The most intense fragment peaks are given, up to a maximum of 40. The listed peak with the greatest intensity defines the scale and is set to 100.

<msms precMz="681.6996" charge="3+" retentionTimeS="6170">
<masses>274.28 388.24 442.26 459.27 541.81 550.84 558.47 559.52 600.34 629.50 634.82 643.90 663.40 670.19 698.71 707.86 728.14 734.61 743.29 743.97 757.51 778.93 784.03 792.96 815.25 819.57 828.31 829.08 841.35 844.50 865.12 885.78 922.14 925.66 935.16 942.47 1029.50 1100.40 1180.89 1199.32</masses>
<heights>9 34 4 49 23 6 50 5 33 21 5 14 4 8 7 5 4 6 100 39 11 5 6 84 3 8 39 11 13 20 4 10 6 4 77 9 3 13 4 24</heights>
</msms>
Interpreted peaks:
274.28: y2 +VR
388.24: y3 +N
459.27: y4 +A
558.47: y5 +V
629.50: y6 +A
757.51: y7 +Q
844.50: y8 +S
865.12: y17(2+)
922.14: y19(2+) +GG
841.35: b9
942.47: b10 +T
1029.50: b11 +S
1100.40: b12 +A
550.84: b12(2+)
643.90: b14(2+) +VS
707.86: b15(2+) +Q
743.29: b16(2+) +A
792.96: b17(2+) +V
828.31: b18(2+) +A
885.78: b19(2+) +N
935.16: b20(2+) +V
442.26: y4-NH3
541.81: b12-H2O(2+)
634.82: b14-H2O(2+)
734.61: b16-H2O(2+)
784.03: b17-H2O(2+)
819.57: b18-H2O(2+)
600.34: b7 or b13(2+)
559.52: y5 isotope
Candidates, best first:
1. ISGGPTSQITSAVSQAVANVR - high
Modified residues: none
Cleavages seen: 14 of 20
Species: Trichonephila clavipes
Residues whose order the peaks leave open: I1-S2, P5-I9

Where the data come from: The biological material was derived from Trichonephila clavipes. Recorded for this sample: material: dragline silk. Digest: trypsin. Acquisition instrument: LTQ Orbitrap. Fragment m/z values are accurate only to about 0.5.